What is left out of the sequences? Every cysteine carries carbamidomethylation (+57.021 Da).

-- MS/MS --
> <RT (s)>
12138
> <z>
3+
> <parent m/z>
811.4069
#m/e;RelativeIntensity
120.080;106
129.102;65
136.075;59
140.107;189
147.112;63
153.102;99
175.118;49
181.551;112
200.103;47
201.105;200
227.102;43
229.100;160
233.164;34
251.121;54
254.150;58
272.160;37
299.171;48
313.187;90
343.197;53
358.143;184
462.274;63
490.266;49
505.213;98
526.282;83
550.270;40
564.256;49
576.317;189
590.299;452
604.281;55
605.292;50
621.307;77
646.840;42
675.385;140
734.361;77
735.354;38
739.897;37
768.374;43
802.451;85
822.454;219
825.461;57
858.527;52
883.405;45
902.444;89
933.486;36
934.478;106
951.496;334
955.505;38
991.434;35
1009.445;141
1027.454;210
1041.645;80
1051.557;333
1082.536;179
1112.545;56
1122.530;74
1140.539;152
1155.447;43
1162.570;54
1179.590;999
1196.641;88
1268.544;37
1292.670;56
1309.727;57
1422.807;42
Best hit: MFSK[Propionyl]AFDSGIIPMEFVNK[Propionyl]MK 90%
Precursor mass error: -0.0 ppm
Explained intensity: 70%
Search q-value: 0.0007
From protein: ATP-citrate synthase (ACLY, P53396)
Organism: Homo sapiens
Measured neutral mass: 2431.199 Da
Stretches of unproven order: M1-K4, S8-G9, K18-M19
Fragment matches:
m/z 120.080: imm(F)
m/z 129.102: y1-H2O
m/z 147.112: y1
m/z 201.105: internal PM-CO
m/z 229.100: internal PM
m/z 251.121: a2
m/z 254.150: internal SK[Propionyl]-H2O
m/z 272.160: internal SK[Propionyl]
m/z 299.171: internal NK[Propionyl]
m/z 343.197: internal SK[Propionyl]A
m/z 358.143: internal PME
m/z 462.274: y3
m/z 490.266: internal FSK[Propionyl]A
m/z 505.213: internal PMEF
m/z 550.270: b4
m/z 576.317: y4
m/z 590.299: y9^2
m/z 604.281: b5-NH3
m/z 621.307: b5
m/z 646.840: y10^2
m/z 675.385: y5
m/z 768.374: b6
m/z 822.454: y6
m/z 883.405: b7
m/z 933.486: y7-H2O
m/z 934.478: y7-NH3
m/z 951.496: y7
m/z 1009.445: b9-H2O
m/z 1027.454: b9
m/z 1082.536: y8
m/z 1112.545: a10
m/z 1122.530: b10-H2O
m/z 1140.539: b10
m/z 1162.570: y9-NH3
m/z 1179.590: y9
m/z 1292.670: y10

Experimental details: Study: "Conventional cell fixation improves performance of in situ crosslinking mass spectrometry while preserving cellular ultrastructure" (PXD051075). Organisms in this study: Escherichia coli and Homo sapiens. Recorded for this sample: strain: A549; material: cells; treatment: no fixation; dose: 1 mM labeling reagent; time: 30 min labeling; medium: Ham's F-12K with 10% FBS. The protease here was trypsin. Mass spectrometer: Orbitrap Eclipse. Fragmentation method: HCD.